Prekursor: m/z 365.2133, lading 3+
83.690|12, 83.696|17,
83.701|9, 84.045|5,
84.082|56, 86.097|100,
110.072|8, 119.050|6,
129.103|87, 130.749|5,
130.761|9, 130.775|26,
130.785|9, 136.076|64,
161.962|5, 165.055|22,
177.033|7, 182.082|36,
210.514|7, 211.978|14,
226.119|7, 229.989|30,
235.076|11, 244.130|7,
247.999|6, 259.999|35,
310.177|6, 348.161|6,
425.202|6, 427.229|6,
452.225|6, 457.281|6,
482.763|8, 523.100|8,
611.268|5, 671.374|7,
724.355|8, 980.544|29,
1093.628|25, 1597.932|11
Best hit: IKKIADDKY
Assignment confidence: 99%
Modified residues: none; Elemental formula: C50H84N12O15; Error: +0.1 ppm; Share of listed intensity explained: 45%; Bond coverage: 6 of 8; Residues the ladder does not order: A5-D6
Ions assigned:
83.690|12 n/a, 83.696|17 n/a,
83.701|9 n/a, 84.045|5 n/a,
84.082|56 K-NH3 immonium, 86.097|100 L/I immonium,
110.072|8 n/a, 119.050|6 n/a,
129.103|87 n/a, 130.749|5 n/a,
130.761|9 n/a, 130.775|26 n/a,
130.785|9 n/a, 136.076|64 Y immonium,
161.962|5 n/a, 165.055|22 n/a,
177.033|7 n/a, 182.082|36 y1,
210.514|7 n/a, 211.978|14 n/a,
226.119|7 n/a, 229.989|30 n/a,
235.076|11 n/a, 244.130|7 n/a,
247.999|6 n/a, 259.999|35 n/a,
310.177|6 y2, 348.161|6 n/a,
425.202|6 y3, 427.229|6 n/a,
452.225|6 n/a, 457.281|6 n/a,
482.763|8 n/a, 523.100|8 n/a,
611.268|5 y5, 671.374|7 n/a,
724.355|8 y6, 980.544|29 y8,
1093.628|25 parent, 1597.932|11 n/a

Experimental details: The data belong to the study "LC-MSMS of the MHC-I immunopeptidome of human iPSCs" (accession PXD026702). Taxonomy: Homo sapiens. The study profiles MHC class I-presented peptides of human induced pluripotent stem cells to find pluripotency-associated peptides that could serve as shared tumor-specific antigens. Three iPSC lines were analysed either untreated or after interferon gamma treatment to raise MHC-I levels, each in two technical injections. The peptides were measured without protease digestion. Spectra were acquired on Q Exactive HF.